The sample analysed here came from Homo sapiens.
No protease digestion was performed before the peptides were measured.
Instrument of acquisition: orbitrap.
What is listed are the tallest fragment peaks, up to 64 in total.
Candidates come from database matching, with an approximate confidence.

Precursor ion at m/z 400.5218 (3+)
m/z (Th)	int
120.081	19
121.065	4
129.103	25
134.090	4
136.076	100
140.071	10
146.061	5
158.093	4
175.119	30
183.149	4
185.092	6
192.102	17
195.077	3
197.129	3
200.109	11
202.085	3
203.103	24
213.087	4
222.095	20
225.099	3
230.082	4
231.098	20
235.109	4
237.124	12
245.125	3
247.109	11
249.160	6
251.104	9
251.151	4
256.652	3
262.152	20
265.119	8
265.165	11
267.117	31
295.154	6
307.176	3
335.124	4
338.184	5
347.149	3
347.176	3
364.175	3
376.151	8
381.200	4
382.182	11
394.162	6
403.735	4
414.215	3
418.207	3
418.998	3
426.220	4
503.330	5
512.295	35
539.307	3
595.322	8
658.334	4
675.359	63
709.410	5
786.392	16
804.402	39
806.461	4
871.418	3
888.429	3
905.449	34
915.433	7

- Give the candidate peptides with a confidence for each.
  MYTEYIHSR [99%]

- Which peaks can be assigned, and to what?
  {"175.119": "y1", "262.152": "y2", "200.109": "y3++", "512.295": "y4", "256.652": "y4++", "675.359": "y5", "338.184": "y5++", "804.402": "y6", "905.449": "y7", "158.093": "y1-NH3", "245.125": "y2-NH3", "381.200": "y3-H2O", "382.182": "y3-NH3", "658.334": "y5-NH3", "786.392": "y6-H2O", "888.429": "y7-NH3", "267.117": "a2", "203.103": "int(TE-CO)", "213.087": "int(TE-H2O)", "225.099": "int(HS)", "231.098": "int(TE)", "237.124": "int(YT-CO)", "247.109": "int(YT-H2O)", "251.151": "int(IH)", "265.119": "int(YT)", "376.151": "int(YTE-H2O)", "394.162": "int(YTE)", "414.215": "int(YIH)", "136.076": "Imm-Y"}

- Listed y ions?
  y1, y2, y3, y4, y5, y6 and y7.